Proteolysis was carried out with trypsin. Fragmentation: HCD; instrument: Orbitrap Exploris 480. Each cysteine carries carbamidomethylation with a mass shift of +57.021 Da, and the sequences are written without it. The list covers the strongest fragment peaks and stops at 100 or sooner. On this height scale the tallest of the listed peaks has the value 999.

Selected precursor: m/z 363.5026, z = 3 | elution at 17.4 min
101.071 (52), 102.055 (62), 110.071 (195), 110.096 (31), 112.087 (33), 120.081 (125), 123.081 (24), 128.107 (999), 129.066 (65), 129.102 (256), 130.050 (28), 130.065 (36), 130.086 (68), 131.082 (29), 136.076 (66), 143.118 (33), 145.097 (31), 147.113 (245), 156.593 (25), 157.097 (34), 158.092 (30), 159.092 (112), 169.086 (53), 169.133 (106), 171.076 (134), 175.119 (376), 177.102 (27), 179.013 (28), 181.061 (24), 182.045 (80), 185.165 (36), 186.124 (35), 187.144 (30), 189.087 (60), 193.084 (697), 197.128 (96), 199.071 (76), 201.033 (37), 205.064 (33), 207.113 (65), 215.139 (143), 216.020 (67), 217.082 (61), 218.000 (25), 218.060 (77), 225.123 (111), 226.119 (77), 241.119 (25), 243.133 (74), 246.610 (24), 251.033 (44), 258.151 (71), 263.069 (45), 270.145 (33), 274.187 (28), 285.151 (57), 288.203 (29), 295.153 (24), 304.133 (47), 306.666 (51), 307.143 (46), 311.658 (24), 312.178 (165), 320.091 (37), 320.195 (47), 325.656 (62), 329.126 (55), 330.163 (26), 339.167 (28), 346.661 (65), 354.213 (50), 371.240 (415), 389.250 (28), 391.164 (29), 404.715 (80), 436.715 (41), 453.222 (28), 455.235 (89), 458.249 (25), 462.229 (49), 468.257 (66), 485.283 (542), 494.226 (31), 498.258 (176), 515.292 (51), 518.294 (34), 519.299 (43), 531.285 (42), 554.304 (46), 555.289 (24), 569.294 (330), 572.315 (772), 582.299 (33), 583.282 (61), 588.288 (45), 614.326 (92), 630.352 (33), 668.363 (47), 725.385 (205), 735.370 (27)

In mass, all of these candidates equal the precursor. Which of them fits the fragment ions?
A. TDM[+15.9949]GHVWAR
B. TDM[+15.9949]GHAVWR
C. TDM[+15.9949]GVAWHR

Candidate C: TDM[+15.9949]GVAWHR. Matches (b and y ions) = 6 for A, 6 for B and 11 for C.

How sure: almost certain
Ions assigned:
  175.119 y1
  569.294 y4
  725.385 y6
  110.071 immonium H
  498.258 y3
  312.178 y2
  159.092 immonium W
  404.715 y7-64^2+
  199.071 b2-18
  217.082 b2
  189.087 a2
  285.151 y4^2+
  462.229 y8-64^2+
  668.363 y5
  304.133 M[+15.9949]GV internal
  436.715 y7^2+
  320.091 DM[+15.9949]G internal
  112.087 immonium R-17
  494.226 y8^2+
  158.092 y1-17
  241.119 y3-17^2+
  156.593 y2^2+
  295.153 y2-17